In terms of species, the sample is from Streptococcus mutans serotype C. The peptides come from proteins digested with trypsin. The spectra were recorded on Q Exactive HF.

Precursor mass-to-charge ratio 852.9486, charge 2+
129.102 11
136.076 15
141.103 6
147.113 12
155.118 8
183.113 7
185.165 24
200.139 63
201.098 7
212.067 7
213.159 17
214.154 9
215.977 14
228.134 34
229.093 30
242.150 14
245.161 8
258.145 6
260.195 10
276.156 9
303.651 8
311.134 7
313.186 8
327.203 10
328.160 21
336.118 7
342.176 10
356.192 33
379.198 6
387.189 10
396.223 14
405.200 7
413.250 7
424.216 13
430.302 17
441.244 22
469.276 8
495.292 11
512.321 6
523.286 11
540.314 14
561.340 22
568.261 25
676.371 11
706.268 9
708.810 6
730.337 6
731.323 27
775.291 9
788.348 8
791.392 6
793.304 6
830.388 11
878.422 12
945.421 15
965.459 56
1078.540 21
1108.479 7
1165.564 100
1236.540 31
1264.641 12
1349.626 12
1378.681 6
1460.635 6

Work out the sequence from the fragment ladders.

Precursor (2+) at m/z 852.9486: neutral mass 1703.883 Da.

Reading from the C-terminal end, the y series starts at water plus a proton (19.018):
y1 147.113: +128.095 = K
y2 260.195: +113.082 = L/I
y4 430.302: +170.107 = tentatively A + V, or G + L/I, order unknown
y5 561.340: +131.038 = M
y6 676.371: +115.031 = D
y7 791.392: +115.021 = D
y8 878.422: +87.030 = S
y9 965.459: +87.037 = S
y10 1078.540: +113.081 = L/I
y11 1165.564: +87.024 = S
y12 1264.641: +99.077 = V
y13 1378.681: +114.040 = N
Beyond the last y ion, up to the whole peptide (MH+): 326.21 = a gap of unknown composition

Reading the b ions from the N-terminus, with a proton (1.007) as the start:
b2 213.159: +212.152 = tentatively L/I + V, order unknown
b3 327.203: +114.044 = N
b4 441.244: +114.041 = N
b5 540.314: +99.070 = V

Result: <212.152>NNVSLSSDDM<170.107>LK, incomplete where a mass is shown. Read L as L or I.

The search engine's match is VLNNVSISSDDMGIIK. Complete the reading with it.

212.152: VL, 212.152 by calculation
170.107: GI, 170.106 by calculation
Its calculated mass is 1703.876 Da, and the precursor gives 1703.883.

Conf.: almost certain, 99%
Assigned peaks: 1165.564 [y11] | 200.139 [LN-CO internal] | 965.459 [y9] | 228.134 [LN internal] | 229.093 [NN internal] | 185.165 [a2] | 561.340 [y5] | 441.244 [b4] | 328.160 [NNV internal] | 1078.540 [y10] | 213.159 [b2] | 430.302 [y4] | 540.314 [b5] | 424.216 [b4-NH3] | 1264.641 [y12] | 147.113 [y1] | 878.422 [y8] | 676.371 [y6] | 523.286 [b5-NH3] | 129.102 [y1-H2O] | 342.176 [LNN internal] | 260.195 [y2] | 327.203 [b3] | 201.098 [NN-CO internal] | 413.250 [a4] | 791.392 [y7] | 1378.681 [y13] | 512.321 [a5]